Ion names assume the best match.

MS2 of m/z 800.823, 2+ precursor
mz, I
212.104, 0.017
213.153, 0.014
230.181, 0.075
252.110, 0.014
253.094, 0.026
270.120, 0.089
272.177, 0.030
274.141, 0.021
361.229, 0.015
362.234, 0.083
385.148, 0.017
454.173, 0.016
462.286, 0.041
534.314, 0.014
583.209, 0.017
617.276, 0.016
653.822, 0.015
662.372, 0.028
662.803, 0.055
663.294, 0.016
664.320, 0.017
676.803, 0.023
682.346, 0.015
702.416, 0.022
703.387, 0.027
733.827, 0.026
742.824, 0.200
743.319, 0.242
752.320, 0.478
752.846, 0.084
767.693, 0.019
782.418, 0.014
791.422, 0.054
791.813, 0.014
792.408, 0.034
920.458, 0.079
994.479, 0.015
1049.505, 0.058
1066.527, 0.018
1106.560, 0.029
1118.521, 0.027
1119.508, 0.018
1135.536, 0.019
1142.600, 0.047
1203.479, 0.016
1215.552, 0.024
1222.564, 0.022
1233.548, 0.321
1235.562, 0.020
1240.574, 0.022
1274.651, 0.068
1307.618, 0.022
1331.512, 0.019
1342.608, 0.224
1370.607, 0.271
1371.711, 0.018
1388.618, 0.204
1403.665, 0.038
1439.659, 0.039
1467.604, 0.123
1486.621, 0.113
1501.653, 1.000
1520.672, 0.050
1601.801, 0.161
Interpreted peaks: y2+ = 270.120, y3+ = 385.148, b3+ = 462.286, b5+ = 662.372, b6+ = 791.422, b7+ = 920.458, b8+ = 1049.505, b10+ = 1331.512, y2-H2O+ = 252.110, y2-NH3+ = 253.094, y4-H3PO4+ = 454.173, y5-H3PO4+ = 583.209, y10-H3PO4+ = 1203.479, b9-H3PO4+ = 1118.521, b10-H3PO4+ = 1233.548, b10-H3PO4++ = 617.276, b11-H3PO4+ = 1370.607, a2+ = 272.177, parent-H2O++ = 791.813
Putative IDs:
  WLR[Label:13C(6)]EAEEES[Phospho]DHN (prob. 0.99)
PTMs: a heavy SILAC label on R3 and phosphorylation on S9 | Chemical formula: C57[13C]6H92N19O28P | Intensity explained: 23% | Bonds covered: 7 of 11 | Protein: Eukaryotic translation initiation factor 4 gamma 1 (EIF4G1, Q04637) | Order not shown by the fragments: W1-R3, E4-A5, H11-N12

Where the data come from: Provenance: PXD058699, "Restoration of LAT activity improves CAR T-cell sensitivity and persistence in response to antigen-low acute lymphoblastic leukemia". Sample organism: Homo sapiens. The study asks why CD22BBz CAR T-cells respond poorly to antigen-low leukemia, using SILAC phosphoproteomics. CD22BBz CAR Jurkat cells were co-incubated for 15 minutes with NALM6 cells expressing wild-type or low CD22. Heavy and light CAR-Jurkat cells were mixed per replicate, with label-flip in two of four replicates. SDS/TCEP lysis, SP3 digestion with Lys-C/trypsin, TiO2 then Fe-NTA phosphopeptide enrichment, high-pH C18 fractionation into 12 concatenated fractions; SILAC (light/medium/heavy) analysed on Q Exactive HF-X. The proteins had been digested by trypsin. Instrument: Q Exactive HF-X. Peaks come from MaxQuant's processed lists, in which most multiply charged fragments are given as 1+.